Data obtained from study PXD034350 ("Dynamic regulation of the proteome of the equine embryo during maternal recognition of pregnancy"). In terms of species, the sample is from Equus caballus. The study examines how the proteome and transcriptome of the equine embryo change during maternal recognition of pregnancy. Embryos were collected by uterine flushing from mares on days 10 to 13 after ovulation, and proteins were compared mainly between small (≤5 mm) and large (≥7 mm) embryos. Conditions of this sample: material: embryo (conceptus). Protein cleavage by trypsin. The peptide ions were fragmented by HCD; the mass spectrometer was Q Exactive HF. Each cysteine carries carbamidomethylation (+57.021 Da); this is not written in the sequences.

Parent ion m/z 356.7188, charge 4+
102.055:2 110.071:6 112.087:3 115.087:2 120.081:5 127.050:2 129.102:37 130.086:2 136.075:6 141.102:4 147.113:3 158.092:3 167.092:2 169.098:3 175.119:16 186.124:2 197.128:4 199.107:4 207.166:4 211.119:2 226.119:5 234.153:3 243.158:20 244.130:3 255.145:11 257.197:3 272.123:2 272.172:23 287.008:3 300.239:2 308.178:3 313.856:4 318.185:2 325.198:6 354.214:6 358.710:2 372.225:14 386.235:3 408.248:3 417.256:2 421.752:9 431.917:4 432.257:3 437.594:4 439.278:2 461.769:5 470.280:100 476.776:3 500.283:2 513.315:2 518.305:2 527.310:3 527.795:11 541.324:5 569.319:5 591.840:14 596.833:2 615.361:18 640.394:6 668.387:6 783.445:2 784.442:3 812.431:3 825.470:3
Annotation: 175.119 (y1+), 272.172 (y2+), 186.124 (y3++), 518.305 (y4+), 615.361 (y5+), 386.235 (y6++), 421.752 (y7++), 470.280 (y8++), 313.856 (y8+++), 527.795 (y9++), 591.840 (y10++), 437.594 (y11+++), 243.158 (b4++), 527.310 (b9++), 417.256 (b11+++), 158.092 (y1-NH3+), 255.145 (y2-NH3+), 354.214 (y3-NH3+), 825.470 (y7-NH3+), 461.769 (y8-NH3++), 234.153 (b4-H2O++), 141.102 (internal PA-CO), 169.098 (internal PA), 197.128 (internal VP), 244.130 (internal KD), 257.197 (internal KK), 325.198 (internal PAR), 372.225 (internal KKD), 569.319 (internal PARPF), 668.387 (internal PARPFV), 112.087 (R-NH3 immonium), 120.081 (F immonium)
Best candidate: IKKDPARPFVPR (99%)
Modified residues: none
Elemental formula: C66H110N20O15
Monoisotopic mass: 1422.8460 Da
Intensity explained: 71%
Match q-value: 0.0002
Source protein: Alpha-1,4 glucan phosphorylase (PYGB, F6ZD04)
Residues: 591-602
Species: Equus caballus
Precursor neutral mass: 1422.846 Da